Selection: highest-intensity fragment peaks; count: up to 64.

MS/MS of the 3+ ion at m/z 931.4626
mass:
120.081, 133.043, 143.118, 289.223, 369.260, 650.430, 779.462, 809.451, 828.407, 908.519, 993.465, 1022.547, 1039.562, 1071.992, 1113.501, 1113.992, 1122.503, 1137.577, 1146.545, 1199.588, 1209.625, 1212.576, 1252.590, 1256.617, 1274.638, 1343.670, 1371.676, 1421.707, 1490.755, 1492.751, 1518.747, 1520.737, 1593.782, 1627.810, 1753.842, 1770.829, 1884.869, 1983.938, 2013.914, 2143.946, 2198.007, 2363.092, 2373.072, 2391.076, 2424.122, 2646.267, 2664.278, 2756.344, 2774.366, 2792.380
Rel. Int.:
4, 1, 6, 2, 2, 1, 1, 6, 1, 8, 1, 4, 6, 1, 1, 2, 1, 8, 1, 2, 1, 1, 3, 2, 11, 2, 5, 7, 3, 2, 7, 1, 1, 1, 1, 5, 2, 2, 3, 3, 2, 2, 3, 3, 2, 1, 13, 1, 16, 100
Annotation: 289.223 y2 +KK[+14.0157], 650.430 y5 +TFL, 779.462 y6 +E, 1022.547 y8 +NE, 1137.577 y9 +D, 1274.638 y10 +H, 1421.707 y11 +F, 1492.751 y12 +A, 1593.782 y13 +T, 1983.938 y16 +VMC[+57.0215], 2198.007 y18 +VD, 2424.122 y20 +PE, 1212.576 y20^2, 369.260 b3 +LVR, 809.451 b7, 908.519 b8 +V, 1039.562 b9 +M, 1199.588 b10 +C[+57.0215], 1371.676 b12 +TA, 1518.747 b13 +F, 828.407 b14^2 +H, 1770.829 b15 +D, 1884.869 b16 +N, 2013.914 b17 +E, 1071.992 b18^2 +E, 1122.503 b19^2 +T, 2391.076 b20 +F, 1252.590 b21^2 +L, 143.118 y1-H2O, 1256.617 y10-H2O, 1113.501 b19-H2O^2, 1113.992 b19-NH3^2, 2373.072 b20-H2O, 1490.755 a13, 2363.092 a20, 2792.380 precursor, 120.081 imm F, 133.043 imm C(cam)
Assignment: LVRPEVDVMC[+57.0215]TAFHDNEETFLKK[+14.0157]
Est. probability: 50%
Close rivals: LVRPEVDVMC[+57.0215]TAFHDNEETFLK[+14.0157]K (40%)
Taxon: Homo sapiens
Neutral mass: 2791.366 Da

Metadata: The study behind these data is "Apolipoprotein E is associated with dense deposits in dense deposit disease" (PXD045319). Derived from Homo sapiens. Sample details: material: laser-microdissected glomeruli (FFPE kidney biopsy). The protease used was trypsin.